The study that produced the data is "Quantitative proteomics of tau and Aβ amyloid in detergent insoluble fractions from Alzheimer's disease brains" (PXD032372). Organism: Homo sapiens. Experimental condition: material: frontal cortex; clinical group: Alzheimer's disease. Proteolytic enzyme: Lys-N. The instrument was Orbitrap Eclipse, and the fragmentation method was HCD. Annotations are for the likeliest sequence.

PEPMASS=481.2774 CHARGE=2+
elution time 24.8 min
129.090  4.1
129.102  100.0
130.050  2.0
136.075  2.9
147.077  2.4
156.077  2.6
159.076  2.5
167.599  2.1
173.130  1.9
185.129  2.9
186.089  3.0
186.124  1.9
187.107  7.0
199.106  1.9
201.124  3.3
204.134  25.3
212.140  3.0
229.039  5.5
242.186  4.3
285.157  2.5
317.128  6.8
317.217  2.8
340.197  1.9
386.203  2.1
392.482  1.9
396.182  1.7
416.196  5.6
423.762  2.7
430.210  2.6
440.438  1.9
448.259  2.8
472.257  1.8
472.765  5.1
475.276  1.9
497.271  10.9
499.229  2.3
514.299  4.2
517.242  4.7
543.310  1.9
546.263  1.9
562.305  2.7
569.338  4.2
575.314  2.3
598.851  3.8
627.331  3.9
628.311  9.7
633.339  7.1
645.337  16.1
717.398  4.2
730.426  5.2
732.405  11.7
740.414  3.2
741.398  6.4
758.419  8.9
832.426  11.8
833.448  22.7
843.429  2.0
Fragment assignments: 204.134 = y2; 317.217 = y3; 448.259 = y4; 562.305 = y5; 633.339 = y6; 732.405 = y7; 833.448 = y8; 514.299 = b5; 645.337 = b6; 758.419 = b7; 186.124 = y2-H2O; 187.107 = y2-NH3; 212.140 = b2-H2O; 497.271 = b5-NH3; 627.331 = b6-H2O; 628.311 = b6-NH3; 740.414 = b7-H2O; 741.398 = b7-NH3; 730.426 = a7; 472.765 = p-NH3^2+; 173.130 = int. TV-CO; 186.089 = int. AN; 201.124 = int. TV; 242.186 = int. IK; 285.157 = int. VAN; 317.128 = int. ANM; 386.203 = int. TVAN; 416.196 = int. VANM; 430.210 = int. ANMI
Peptide: KTVANMIKG
Assignment confidence: almost certain
Modifications: none; Chemical formula: C41H76N12O12S; Calculated mass: 960.5426 Da; Explained intensity: 51%; Cleavages seen: 7 of 8; Order not shown by the fragments: K8-G9